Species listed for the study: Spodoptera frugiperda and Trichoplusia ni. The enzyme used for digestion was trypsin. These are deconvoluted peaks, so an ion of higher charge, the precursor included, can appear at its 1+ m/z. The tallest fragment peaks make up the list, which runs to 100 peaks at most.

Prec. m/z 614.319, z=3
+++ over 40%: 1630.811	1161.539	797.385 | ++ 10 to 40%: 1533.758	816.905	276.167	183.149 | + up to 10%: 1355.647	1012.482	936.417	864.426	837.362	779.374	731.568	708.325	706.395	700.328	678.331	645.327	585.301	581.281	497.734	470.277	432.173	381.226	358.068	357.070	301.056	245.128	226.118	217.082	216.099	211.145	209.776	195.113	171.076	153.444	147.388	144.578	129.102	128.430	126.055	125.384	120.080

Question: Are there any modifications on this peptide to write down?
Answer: No reportable modification.

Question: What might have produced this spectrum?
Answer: IPPPFKPQVESETDTR - very strong, 99%

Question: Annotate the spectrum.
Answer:
Imm-F	120.080
a2	183.149
internal-PP	195.113
b2	211.145
internal-ES	217.082
internal-PQ	226.118
internal-PF	245.128
y2	276.167
internal-PPFK	470.277
y10²⁺	581.281
y11²⁺	645.327
y6	708.325
y7	837.362
y15²⁺	864.426
y8	936.417
y10	1161.539
y13	1533.758
y14	1630.811

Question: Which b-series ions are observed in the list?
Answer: b2.

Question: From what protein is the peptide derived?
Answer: non-specific serine/threonine protein kinase (LOC118267370, A0A9R0D1W0, Spodoptera frugiperda), residues 420 to 435 (other genes whose proteins hold it: 1).

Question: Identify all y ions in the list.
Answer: y2, y6, y7, y8, y10, y11, y13, y14 and y15.

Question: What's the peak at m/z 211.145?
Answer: It is b2 at m/z 211.145: the first 2 residues (IP), charge 1+.